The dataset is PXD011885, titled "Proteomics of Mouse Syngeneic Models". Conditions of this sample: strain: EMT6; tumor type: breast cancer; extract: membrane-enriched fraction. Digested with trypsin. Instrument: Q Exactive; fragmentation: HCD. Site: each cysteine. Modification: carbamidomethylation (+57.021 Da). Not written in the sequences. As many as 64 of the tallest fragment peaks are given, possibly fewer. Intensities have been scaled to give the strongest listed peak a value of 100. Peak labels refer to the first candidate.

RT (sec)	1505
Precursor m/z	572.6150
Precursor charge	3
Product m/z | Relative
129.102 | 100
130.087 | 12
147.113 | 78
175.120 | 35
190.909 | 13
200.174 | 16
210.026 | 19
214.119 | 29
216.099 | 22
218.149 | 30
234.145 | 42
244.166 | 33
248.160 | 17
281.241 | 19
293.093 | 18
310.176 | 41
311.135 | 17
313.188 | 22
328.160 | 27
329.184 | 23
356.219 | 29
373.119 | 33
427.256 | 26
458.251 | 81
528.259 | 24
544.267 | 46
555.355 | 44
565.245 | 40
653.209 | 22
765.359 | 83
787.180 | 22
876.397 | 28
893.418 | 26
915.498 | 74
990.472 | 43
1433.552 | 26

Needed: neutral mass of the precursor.
A neutral mass of 1714.823 Da follows from (m/z − 1.00728) × 3.

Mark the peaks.
- y(1) +K, 147.11
- y(2) +S, 234.15
- y(5) +DSE, 565.25
- y(7) +TV, 765.36
- y(8) +Q, 893.42
- y(9) +P, 990.47
- y(10)^2+ +P, 544.27
- b(2)^2+ +KK, 129.10
- y(1)-17, 130.09
- y(8)-17, 876.40
- QTV internal, 329.18
- PDC internal, 373.12

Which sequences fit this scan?
KKPDCPPQTVDSESK
Confidence: very high
Runners-up: none close

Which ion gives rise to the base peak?
Identity of m/z 129.102: b(2)^2+ - the first 2 residues (KK), charge 2+.

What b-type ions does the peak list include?
b2.

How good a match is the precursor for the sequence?
With a calculated m/z of 572.6138, the error comes to +2.1 ppm.

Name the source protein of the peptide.
Remodeling and spacing factor 1 (Rsf1, E9PWW9), residues 747 to 761.